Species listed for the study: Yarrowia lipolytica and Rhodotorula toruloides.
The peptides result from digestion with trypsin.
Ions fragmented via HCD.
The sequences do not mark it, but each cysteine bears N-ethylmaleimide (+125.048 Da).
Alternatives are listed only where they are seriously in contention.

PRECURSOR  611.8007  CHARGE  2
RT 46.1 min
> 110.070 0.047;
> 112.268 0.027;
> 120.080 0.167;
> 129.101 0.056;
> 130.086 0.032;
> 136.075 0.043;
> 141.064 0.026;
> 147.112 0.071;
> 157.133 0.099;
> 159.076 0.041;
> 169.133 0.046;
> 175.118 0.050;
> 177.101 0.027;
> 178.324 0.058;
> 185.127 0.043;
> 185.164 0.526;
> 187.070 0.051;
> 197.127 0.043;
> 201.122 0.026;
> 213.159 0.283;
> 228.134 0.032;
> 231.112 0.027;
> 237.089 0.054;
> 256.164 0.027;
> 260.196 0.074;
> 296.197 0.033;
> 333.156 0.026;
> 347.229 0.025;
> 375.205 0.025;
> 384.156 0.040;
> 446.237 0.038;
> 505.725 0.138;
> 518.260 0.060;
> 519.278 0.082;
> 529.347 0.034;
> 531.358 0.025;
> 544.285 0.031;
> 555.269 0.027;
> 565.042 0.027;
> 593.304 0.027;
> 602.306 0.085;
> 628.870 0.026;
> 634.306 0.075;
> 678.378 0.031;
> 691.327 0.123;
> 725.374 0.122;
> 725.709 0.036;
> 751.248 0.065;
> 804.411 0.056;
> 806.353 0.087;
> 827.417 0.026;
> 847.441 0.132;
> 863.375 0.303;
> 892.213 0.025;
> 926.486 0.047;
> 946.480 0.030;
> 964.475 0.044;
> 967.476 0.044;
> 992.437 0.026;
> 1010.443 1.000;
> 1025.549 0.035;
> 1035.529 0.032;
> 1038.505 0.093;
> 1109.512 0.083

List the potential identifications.
1) IVFGDGDGSDIK	0.99

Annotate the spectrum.
120.080: Imm-F
129.101: y1-H2O+
130.086: y1-NH3+
147.112: y1+
185.164: a2+
213.159: b2+
260.196: y2+
505.725: y10++
519.278: y5+
634.306: y6+
691.327: y7+
806.353: y8+
863.375: y9+
992.437: y10-H2O+
1010.443: y10+
1109.512: y11+

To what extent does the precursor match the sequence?
Calculated m/z 611.8011 implies an error of -0.7 ppm.

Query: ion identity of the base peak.
The ion y10+ accounts for m/z 1010.443: the last 10 residues (FGDGDGSDIK), charge 1+.